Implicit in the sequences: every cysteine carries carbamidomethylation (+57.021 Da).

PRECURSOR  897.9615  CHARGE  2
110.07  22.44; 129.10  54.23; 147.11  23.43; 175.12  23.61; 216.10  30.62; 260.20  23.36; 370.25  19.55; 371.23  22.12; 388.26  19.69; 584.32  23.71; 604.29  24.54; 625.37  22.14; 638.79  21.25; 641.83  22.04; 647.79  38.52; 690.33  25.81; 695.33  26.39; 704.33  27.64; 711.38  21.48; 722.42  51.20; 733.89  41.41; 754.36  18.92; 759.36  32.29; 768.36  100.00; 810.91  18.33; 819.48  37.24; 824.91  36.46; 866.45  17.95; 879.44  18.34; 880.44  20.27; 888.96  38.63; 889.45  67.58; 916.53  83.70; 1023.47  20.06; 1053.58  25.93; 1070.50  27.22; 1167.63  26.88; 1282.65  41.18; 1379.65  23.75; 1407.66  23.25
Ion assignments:
147.11	y1 +K
260.20	y2 +I
388.26	y3 +Q
1053.58	y9
1167.63	y10 +N
584.32	y10(2+)
1282.65	y11 +N(+0.98)
641.83	y11(2+)
733.89	y13(2+) +AI
1070.50	b11
647.79	b13(2+) +HS
1407.66	b14 +I
704.33	b14(2+)
768.36	b15(2+) +Q
824.91	b16(2+) +I
370.25	y3-18
371.23	y3-17
810.91	y15-18(2+)
638.79	b13-18(2+)
695.33	b14-18(2+)
759.36	b15-18(2+)
129.10	a2
888.96	p-18(2+)
889.45	p-17(2+)
110.07	imm. H
Best match: GVGDAIN(+0.98)NGRDHSIQIK [0.95]
Modified residues: deamidation on N7
Formula: C74H123N25O27
Calculated mass: 1793.9020 Da
Share of listed intensity explained: 65%
Backbone bonds with an ion: 9 of 16
Precursor neutral mass: 1793.908 Da
Order not shown by the fragments: G1-D4, A5-I6, G9-D11, H12-S13

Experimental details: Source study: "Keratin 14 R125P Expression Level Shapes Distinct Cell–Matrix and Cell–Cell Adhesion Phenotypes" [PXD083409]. The origin of the sample is Homo sapiens. Conditions of this sample: material: integrin adhesion complexes from keratinocytes; time: 72 h culture; extract: DTBP-crosslinked integrin adhesion complex isolation, in-gel trypsin digestion. Protease for the digest: trypsin. Spectra were acquired on Q Exactive HF.